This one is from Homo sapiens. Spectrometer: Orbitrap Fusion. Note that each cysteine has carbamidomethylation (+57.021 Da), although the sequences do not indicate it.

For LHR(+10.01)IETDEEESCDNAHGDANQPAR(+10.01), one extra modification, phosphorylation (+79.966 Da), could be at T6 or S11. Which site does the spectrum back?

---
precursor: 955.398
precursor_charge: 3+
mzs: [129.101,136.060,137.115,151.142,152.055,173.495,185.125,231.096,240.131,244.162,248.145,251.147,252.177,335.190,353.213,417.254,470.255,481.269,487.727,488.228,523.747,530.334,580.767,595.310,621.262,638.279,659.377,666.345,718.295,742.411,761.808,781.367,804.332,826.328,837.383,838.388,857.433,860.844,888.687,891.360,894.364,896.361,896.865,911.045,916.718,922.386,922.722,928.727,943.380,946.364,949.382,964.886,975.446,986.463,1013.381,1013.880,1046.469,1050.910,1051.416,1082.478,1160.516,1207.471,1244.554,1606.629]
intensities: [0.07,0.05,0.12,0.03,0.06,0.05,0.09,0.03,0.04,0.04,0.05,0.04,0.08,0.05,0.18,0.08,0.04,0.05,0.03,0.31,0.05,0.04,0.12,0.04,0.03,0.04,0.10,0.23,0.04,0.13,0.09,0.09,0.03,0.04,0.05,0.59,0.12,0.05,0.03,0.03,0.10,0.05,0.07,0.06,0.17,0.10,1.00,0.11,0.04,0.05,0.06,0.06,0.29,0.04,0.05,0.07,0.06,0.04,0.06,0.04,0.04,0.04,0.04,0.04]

Site: T6. Peptide: LHR(+10.01)IET(+79.97)DEEESCDNAHGDANQPAR(+10.01). Evidence: y14++ at 761.808 and y15++ at 826.328. Fits T6. Does not fit S11.

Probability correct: 95%
Peak labels:
185.125: y1
353.213: y3
481.269: y4
595.310: y5
666.345: y6
781.367: y7
838.388: y8
975.446: y9
488.228: y9++
523.747: y10++
1160.516: y11
580.767: y11++
638.279: y12++
718.295: y13++
761.808: y14++
826.328: y15++
251.147: b2
417.254: b3
530.334: b4
659.377: b5
1013.880: b16++
946.364: y17-H2O++
742.411: b6-H3PO4
857.433: b7-H3PO4
1244.554: b10-H3PO4
1606.629: b13-H3PO4
860.844: b14-H3PO4++
896.361: b15-H3PO4++
964.886: b16-H3PO4++
1050.910: b18-H3PO4++
1207.471: b21-H3PO4++
922.722: precursor-H3PO4+++
949.382: precursor-H2O+++
896.865: b15-H3PO4++ M+1
1051.416: b18-H3PO4++ M+1